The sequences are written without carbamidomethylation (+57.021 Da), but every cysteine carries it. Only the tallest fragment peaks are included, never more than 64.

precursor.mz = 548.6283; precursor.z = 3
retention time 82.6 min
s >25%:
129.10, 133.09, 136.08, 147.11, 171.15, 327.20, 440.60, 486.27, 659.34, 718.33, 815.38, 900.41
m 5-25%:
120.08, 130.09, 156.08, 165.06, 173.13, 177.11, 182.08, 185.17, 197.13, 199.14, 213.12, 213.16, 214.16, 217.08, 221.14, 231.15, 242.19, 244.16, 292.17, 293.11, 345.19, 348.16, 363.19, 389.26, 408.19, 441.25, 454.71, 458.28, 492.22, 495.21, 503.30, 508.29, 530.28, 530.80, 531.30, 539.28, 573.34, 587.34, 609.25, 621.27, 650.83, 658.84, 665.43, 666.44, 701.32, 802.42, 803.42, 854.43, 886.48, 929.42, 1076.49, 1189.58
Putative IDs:
* (+42.01)-RKKLFNPPEESEK [0.90]
Modified residues: acetylation on the N-terminus
Bonds covered: 9 of 12
Organism: Homo sapiens
Order not shown by the fragments: R1-K2, S11-E12
Identified fragments: 120.08 (imm. F), 129.10 (y1-H2O), 130.09 (y1-NH3), 147.11 (y1), 363.19 (y3), 389.26 (internal-KLF), 408.19 (y7++), 503.30 (internal-KLFN), 621.27 (y5), 659.34 (y11++), 718.33 (y6), 815.38 (y7), 929.42 (y8), 1076.49 (y9), 1189.58 (y10)

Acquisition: In terms of species, the sample is from Homo sapiens. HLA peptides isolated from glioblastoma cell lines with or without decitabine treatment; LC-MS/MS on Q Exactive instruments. The sample: material: glioblastoma cell line cells. MS/MS fragmentation: HCD.